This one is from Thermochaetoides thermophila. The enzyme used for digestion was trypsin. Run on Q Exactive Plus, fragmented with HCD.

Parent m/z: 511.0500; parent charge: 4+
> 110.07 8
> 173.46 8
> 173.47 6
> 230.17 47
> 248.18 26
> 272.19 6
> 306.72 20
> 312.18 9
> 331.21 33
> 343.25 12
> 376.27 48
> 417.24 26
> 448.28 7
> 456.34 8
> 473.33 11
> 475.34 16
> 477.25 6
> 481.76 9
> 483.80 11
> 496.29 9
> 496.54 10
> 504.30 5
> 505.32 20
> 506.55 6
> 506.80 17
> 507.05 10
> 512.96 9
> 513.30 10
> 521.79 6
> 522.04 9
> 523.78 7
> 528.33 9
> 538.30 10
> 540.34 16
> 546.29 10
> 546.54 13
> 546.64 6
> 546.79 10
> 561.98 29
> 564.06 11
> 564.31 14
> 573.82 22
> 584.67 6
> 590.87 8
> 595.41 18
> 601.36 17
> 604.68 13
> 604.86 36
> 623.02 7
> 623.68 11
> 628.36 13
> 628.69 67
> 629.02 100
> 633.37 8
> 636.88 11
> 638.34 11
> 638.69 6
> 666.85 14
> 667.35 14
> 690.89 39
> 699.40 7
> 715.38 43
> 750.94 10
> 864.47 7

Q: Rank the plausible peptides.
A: (tmt)-LIRPGEALEGDREK(tmt)
Est. probability: 99%

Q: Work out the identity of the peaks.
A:
376.27 y1
505.32 y2
331.21 y3^2
417.24 y5^2
481.76 y6^2
538.30 y7^2
573.82 y8^2
638.34 y9^2
666.85 y10^2
715.38 y11^2
477.25 y11^3
343.25 b1
456.34 b2
306.72 b3^2
448.28 b6^2
483.80 b7^2
540.34 b8^2
604.86 b9^2
633.37 b10^2
690.89 b11^2
512.96 b12^3
595.41 b3-NH3
506.55 parent-H2O^4
230.17 tag ion
513.30 b12^3+i
667.35 y10^2+i

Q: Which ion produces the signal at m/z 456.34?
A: The signal at m/z 456.34 is annotated b2: the first 2 residues (LI), charge 1+.

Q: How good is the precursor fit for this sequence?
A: m/z (calc) = 511.0506; error = -1.2 ppm.

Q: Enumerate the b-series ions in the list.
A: b1, b2, b3, b6, b7, b8, b9, b10, b11 and b12.